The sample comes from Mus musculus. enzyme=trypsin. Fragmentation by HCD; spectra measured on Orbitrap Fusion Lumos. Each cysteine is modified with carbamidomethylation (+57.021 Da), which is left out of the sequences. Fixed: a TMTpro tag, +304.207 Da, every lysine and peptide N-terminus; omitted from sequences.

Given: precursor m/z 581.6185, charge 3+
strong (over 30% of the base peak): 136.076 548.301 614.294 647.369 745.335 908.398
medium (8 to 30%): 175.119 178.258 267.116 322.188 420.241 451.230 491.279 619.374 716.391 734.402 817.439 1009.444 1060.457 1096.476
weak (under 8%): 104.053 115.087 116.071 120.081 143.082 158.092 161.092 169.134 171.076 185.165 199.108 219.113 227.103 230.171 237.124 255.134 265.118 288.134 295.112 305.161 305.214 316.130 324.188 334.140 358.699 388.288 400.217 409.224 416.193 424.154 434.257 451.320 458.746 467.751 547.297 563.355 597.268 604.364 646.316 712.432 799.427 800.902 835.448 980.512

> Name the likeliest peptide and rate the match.
  DAGVSTYMYEFR	confident

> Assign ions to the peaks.
104.053 = immonium M, 120.081 = immonium F, 136.076 = immonium Y, 158.092 = y1-NH3, 175.119 = y1, 237.124 = int TY-CO, 265.118 = int TY, 267.116 = int YM-CO, 295.112 = int YM, 305.161 = y2-NH3, 305.214 = whole tag, 322.188 = y2, 420.241 = b1, 424.154 = int MYE, 451.230 = y3, 491.279 = b2, 548.301 = b3, 597.268 = y4-NH3, 614.294 = y4, 619.374 = a4, 647.369 = b4, 716.391 = b5-H2O, 734.402 = b5, 745.335 = y5, 817.439 = b6-H2O, 835.448 = b6, 908.398 = y6, 1009.444 = y7, 1096.476 = y8

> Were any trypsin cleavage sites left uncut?
No site was missed.

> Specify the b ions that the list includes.
b1, b2, b3, b4, b5 and b6.

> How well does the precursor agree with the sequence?
Calculated m/z: 581.6175; error: +1.8 ppm.